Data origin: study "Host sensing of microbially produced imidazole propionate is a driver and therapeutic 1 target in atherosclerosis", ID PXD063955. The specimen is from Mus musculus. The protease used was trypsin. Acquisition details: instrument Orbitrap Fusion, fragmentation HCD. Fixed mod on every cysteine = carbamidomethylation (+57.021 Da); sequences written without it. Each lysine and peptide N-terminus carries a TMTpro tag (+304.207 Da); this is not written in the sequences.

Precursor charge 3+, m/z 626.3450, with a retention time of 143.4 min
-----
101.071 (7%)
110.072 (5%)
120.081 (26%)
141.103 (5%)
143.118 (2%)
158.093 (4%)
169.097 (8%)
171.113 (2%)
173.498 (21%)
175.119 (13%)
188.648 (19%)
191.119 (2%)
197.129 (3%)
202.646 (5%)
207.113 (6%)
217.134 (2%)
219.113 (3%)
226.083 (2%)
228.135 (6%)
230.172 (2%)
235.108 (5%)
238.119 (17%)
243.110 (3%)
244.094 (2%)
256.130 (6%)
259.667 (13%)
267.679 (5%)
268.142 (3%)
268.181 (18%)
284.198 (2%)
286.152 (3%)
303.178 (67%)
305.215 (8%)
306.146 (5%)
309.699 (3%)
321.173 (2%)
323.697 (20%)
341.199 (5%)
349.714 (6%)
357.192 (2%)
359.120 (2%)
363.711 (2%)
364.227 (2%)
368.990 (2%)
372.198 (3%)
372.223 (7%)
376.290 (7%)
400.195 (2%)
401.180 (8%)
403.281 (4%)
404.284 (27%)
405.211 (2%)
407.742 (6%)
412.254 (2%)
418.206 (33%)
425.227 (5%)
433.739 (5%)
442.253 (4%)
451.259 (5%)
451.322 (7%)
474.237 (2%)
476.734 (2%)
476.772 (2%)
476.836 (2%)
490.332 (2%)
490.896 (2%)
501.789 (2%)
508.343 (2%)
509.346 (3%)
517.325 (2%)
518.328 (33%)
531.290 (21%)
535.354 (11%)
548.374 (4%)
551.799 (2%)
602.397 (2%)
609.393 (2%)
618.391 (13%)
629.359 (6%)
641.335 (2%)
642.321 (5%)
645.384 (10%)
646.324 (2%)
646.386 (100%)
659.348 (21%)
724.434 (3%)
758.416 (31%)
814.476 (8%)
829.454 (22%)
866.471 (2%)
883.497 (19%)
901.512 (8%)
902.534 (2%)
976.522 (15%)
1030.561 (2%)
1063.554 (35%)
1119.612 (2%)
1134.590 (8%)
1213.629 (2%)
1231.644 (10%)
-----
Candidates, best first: {"VNQPASFAVQLN(deam)GAR": "confident"}
Chemical formula: C76[13C]7H134N22[15N]2O25
Monoisotopic mass: 1876.0128 Da
Bonds covered: 13 of 14
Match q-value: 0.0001
Protein match: Filamin-C (Flnc, Q8VHX6)
Location: 2424-2438
Species: Mus musculus
Measured neutral mass: 1876.013 Da
Residues whose order the peaks leave open: G13-A14
Fragment assignments: {"101.071": "imm. Q", "120.081": "imm. F", "141.103": "int. PA-CO", "143.118": "int. AV-CO", "158.093": "y1-NH3", "169.097": "int. PA", "171.113": "int. AV", "175.119": "y1", "191.119": "int. FA-CO", "207.113": "int. SF-CO", "219.113": "int. FA", "228.135": "int. VQ", "235.108": "int. SF", "238.119": "int. PAS-H2O", "243.110": "int. NQ", "244.094": "int. N(deam)GA", "256.130": "int. PAS", "286.152": "y3-NH3", "303.178": "y3", "305.215": "intact tag", "306.146": "int. ASF", "376.290": "a1", "400.195": "y4-H2O", "401.180": "y4-NH3", "404.284": "b1", "405.211": "int. SFAV", "412.254": "int. AVQL", "418.206": "y4", "474.237": "int. PASFA", "490.332": "a2", "518.328": "b2", "531.290": "y5", "618.391": "a3", "629.359": "b3-NH3", "642.321": "y6-NH3", "646.386": "b3", "659.348": "y6", "758.416": "y7", "814.476": "b5", "829.454": "y8", "883.497": "b6-H2O", "901.512": "b6", "976.522": "y9", "1030.561": "b7-H2O", "1063.554": "y10", "1119.612": "b8", "1134.590": "y11", "1213.629": "y12-H2O", "1231.644": "y12"}